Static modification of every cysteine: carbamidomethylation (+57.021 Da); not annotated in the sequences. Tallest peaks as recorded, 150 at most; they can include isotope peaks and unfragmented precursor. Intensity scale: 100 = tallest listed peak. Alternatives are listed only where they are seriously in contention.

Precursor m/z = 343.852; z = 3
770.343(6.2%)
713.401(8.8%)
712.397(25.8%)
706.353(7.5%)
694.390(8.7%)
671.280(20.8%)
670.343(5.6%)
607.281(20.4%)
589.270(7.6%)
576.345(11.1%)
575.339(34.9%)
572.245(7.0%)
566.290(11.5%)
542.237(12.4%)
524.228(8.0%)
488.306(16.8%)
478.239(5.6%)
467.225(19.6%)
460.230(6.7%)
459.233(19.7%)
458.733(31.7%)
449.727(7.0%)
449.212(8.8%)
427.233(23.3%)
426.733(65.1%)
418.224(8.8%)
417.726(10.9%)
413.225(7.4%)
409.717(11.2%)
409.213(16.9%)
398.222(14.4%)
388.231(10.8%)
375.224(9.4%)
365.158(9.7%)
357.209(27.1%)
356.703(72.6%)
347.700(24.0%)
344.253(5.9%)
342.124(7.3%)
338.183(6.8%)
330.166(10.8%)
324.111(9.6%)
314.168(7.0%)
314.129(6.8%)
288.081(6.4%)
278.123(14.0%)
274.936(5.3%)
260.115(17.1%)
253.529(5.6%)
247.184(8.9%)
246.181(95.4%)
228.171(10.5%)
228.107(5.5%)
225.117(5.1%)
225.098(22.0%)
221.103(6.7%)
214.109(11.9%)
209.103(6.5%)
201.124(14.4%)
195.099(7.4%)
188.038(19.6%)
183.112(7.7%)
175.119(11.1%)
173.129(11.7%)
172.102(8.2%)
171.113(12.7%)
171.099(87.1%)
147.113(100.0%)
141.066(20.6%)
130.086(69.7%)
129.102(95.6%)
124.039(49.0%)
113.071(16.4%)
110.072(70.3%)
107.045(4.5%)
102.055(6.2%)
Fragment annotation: y(1) +K = 147.113; y(2) +V = 246.181; y(3) +E = 375.224; y(4) +I = 488.306; y(5) +S = 575.339; y(6) +H = 712.397; y(6)++ = 356.703; y(8)++ +GM(ox) = 458.733; b(2) +LG = 171.113; b(4)++ +M(ox)H = 228.107; b(5) +S = 542.237; y(1)-H2O = 129.102; y(1)-NH3 = 130.086; y(2)-H2O = 228.171; y(6)-H2O = 694.390; y(6)-H2O++ = 347.700; y(8)-CH4SO++ = 426.733; y(8)-H2O++ = 449.727; b(5)-CH4SO = 478.239; b(5)-H2O = 524.228; internal SI-CO = 173.129; internal SI-H2O = 183.112; internal SI = 201.124; internal HS = 225.098; internal SIE = 330.166; internal HSI = 338.183; internal GM(ox)H = 342.124; internal HSIE = 467.225; E immonium = 102.055; H immonium = 110.072; y(2) isotope = 247.184; y(8)-CH4SO++ isotope = 427.233; y(8)++ isotope = 459.233; y(5) isotope = 576.345; y(6) isotope = 713.401
Match: LGM(ox)HSIEVK, 99%
Molecular formula: C44H76N12O14S
Calculated mass: 1028.5325 Da
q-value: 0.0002
Measured neutral mass: 1028.534 Da

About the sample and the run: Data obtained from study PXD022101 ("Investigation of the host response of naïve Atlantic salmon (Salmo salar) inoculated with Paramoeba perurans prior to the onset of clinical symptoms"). Organism: Salmo salar. Sample details: material: blood serum. The digest was prepared with trypsin. Instrument: Q Exactive, HCD.